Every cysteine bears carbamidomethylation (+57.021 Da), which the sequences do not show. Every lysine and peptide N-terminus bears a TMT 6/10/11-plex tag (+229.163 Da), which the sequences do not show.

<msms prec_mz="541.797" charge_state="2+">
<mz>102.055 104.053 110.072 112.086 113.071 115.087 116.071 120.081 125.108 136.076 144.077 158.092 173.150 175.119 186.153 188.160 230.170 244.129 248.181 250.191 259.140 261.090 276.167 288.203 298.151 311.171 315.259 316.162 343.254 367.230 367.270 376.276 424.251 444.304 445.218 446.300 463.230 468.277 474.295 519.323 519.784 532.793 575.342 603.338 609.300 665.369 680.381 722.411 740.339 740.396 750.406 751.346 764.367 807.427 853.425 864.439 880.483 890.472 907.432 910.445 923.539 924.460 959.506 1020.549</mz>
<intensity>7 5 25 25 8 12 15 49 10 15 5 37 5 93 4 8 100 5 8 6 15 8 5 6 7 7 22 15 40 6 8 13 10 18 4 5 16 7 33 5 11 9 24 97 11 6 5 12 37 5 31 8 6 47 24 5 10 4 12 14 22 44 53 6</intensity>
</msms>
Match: LMEFGTR (confident, 99%)
Modifications: only the fixed ones
Formula: C45[13C]4H80N11[15N]O13S
Backbone bonds with an ion: 6 of 6
Order not shown by the fragments: none
Fragment annotation: 102.06: immonium E; 104.05: immonium M; 112.09: immonium R-NH3; 120.08: immonium F; 158.09: y1-NH3; 175.12: y1; 230.17: cleaved tag; 259.14: y2-NH3; 261.09: internal ME; 276.17: y2; 315.26: a1; 316.16: y3-NH3; 343.25: b1; 446.30: a2; 463.23: y4-NH3; 474.30: b2; 532.79: prec-H2O++; 575.34: a3; 603.34: b3; 609.30: y5; 722.41: a4; 740.34: y6; 750.41: b4; 807.43: b5; 890.47: b6-H2O

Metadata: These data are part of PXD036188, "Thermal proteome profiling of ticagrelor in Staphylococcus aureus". The analysed material came from Staphylococcus aureus. Cleavage enzyme: trypsin. Spectra from Q Exactive.